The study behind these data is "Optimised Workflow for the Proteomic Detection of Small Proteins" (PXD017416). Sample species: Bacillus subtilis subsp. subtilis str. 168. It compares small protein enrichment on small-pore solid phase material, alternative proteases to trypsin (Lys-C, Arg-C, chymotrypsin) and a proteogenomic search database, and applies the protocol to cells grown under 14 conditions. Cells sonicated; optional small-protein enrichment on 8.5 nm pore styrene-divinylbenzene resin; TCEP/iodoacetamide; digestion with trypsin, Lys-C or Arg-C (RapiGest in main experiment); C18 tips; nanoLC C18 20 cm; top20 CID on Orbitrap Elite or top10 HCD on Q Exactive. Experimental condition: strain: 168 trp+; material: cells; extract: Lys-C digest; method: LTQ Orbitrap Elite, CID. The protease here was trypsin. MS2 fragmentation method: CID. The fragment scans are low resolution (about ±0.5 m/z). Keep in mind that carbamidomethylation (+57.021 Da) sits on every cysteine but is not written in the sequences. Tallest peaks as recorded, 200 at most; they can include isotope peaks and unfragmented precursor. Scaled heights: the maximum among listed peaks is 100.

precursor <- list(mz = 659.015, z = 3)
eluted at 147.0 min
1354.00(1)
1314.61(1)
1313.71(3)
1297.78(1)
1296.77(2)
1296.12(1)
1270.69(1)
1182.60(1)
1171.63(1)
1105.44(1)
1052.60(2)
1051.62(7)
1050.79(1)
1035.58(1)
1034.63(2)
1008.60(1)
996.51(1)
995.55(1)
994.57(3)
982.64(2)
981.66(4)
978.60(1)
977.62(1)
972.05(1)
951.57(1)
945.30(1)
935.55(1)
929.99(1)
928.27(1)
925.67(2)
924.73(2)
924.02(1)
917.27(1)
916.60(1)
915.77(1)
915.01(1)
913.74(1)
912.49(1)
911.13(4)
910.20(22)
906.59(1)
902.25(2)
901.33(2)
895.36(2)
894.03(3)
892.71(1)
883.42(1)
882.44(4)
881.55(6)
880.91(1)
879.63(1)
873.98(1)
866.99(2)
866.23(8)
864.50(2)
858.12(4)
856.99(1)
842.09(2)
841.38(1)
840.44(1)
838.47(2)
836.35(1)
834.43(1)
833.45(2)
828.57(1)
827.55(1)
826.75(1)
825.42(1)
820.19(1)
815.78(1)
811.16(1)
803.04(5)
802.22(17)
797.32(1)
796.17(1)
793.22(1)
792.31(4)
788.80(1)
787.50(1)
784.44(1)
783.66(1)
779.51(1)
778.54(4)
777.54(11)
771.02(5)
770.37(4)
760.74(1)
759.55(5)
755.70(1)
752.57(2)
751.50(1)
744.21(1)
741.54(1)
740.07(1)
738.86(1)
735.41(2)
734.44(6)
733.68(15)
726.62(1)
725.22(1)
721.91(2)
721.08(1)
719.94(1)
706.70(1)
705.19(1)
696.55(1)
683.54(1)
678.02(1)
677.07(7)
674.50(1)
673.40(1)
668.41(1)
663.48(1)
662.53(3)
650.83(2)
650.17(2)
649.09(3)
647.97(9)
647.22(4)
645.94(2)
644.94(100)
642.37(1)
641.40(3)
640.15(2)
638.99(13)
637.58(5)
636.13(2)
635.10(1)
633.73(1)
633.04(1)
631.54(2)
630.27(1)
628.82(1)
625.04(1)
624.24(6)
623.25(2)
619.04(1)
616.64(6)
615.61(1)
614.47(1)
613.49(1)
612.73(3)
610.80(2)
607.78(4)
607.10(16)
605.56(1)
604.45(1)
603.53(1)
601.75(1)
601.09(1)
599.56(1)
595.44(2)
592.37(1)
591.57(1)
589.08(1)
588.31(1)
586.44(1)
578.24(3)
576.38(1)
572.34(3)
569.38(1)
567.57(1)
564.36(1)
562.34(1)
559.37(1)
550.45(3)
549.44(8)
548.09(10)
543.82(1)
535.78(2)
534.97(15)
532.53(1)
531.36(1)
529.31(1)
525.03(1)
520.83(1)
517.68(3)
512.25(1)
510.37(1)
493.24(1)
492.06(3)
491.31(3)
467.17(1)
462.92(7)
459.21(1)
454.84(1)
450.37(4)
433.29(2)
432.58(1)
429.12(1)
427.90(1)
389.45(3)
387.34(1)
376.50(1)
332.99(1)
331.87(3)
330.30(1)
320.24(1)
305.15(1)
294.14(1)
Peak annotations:
331.87	y5++
450.37	y3
462.92	y7++
491.31	y8++
534.97	y13+++
548.09	y9++
549.44	y4
550.45	y4 13C
607.10	y15+++
662.53	y5
663.48	y5 13C
677.07	y11++
733.68	y12++
752.57	b6
759.55	y6-H2O
760.74	y6-H2O 13C
777.54	y6
778.54	y6 13C
802.22	y13++
881.55	b7
882.44	b7 13C
910.20	y15++
924.73	y7
925.67	y7 13C
981.66	y8
982.64	y8 13C
994.57	b8
995.55	b8 13C
1051.62	b9
1052.60	b9 13C
1313.71	b11
1314.61	b11 13C
Candidate: [+43.0058]-LSEHLEELGFDLVRFK
Certainty: 0.90
Modified residues: carbamylation on the N-terminus; Molecular formula: C90H139N23O27; Calculated monoisotopic mass: 1974.0211 Da; Bond coverage: 12 of 15; Organism: Bacillus subtilis; Measured neutral mass: 1974.023 Da; Residues the ladder does not order: S2-E3, R14-K16